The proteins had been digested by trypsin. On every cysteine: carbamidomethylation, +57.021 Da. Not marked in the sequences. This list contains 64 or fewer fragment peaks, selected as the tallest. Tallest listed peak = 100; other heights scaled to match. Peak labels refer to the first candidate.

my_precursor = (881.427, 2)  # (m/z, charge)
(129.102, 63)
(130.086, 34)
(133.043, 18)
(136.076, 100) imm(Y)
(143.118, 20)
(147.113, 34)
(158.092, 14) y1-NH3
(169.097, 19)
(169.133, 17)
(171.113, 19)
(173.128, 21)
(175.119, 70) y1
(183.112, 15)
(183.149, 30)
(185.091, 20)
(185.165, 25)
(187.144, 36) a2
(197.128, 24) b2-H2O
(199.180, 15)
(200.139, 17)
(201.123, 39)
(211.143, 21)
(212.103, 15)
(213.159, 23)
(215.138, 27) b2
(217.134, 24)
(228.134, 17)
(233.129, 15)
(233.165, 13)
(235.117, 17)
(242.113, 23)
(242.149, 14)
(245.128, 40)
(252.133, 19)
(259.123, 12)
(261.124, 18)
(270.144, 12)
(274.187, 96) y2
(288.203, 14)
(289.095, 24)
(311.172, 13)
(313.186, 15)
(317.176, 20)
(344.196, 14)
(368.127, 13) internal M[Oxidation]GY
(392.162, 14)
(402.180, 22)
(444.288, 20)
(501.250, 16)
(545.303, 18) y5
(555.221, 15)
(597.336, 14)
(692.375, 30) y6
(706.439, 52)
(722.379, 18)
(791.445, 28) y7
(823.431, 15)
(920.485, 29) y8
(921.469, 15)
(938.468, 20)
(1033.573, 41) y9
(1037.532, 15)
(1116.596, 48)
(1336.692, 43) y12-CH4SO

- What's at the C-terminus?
  Arginine (R).

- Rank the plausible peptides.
  TLM[Oxidation]GYM[Oxidation]LEVFGVDVR
Assignment confidence: secure, 99%

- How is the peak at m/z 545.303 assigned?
  m/z 545.303 is labelled y5, which refers to the last 5 residues (GVDVR), charge 1+.

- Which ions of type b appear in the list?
  b2.

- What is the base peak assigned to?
  What appears at m/z 136.076 is imm(Y), namely the immonium ion of tyrosine.

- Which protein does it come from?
  PRA1 family protein (G4VBX1), residues 153 to 167 (other genes whose proteins hold it: 1).